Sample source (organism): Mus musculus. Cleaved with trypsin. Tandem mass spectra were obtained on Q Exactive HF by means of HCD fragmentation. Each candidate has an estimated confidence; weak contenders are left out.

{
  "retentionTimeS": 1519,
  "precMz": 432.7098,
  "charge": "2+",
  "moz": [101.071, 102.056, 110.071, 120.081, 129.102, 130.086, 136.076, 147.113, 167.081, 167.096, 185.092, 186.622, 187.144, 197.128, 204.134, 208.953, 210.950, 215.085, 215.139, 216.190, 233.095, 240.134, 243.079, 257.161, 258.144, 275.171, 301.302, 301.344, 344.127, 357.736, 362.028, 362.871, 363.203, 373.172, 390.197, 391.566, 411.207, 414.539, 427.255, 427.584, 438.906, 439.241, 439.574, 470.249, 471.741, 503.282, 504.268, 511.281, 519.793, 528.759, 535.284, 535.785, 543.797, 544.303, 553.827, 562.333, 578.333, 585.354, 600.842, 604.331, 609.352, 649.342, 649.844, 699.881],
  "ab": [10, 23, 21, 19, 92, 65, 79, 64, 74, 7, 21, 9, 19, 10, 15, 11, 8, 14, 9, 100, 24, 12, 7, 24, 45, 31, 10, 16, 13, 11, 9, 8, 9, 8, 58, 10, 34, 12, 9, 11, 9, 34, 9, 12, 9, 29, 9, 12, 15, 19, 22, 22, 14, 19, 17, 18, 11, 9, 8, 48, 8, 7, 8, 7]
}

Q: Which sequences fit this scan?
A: EMTLDQK (prob. 0.99)

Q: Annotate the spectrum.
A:
mz,ion
147.113,y1
275.171,y2
390.197,y3
503.282,y4
604.331,y5
129.102,y1-H2O
130.086,y1-NH3
257.161,y2-H2O
258.144,y2-NH3
373.172,y3-NH3
243.079,b2-H2O
344.127,b3-H2O
102.056,a1
233.095,a2
101.071,imm Q

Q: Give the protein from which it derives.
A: Microtubule-associated protein 1A (Map1a, Q9QYR6), residues 1573 to 1579.

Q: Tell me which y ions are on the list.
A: y1, y2, y3, y4 and y5.

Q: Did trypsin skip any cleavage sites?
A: No site was missed.

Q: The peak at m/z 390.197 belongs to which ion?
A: Assignment for m/z 390.197: y3, i.e. the last 3 residues (DQK), charge 1+.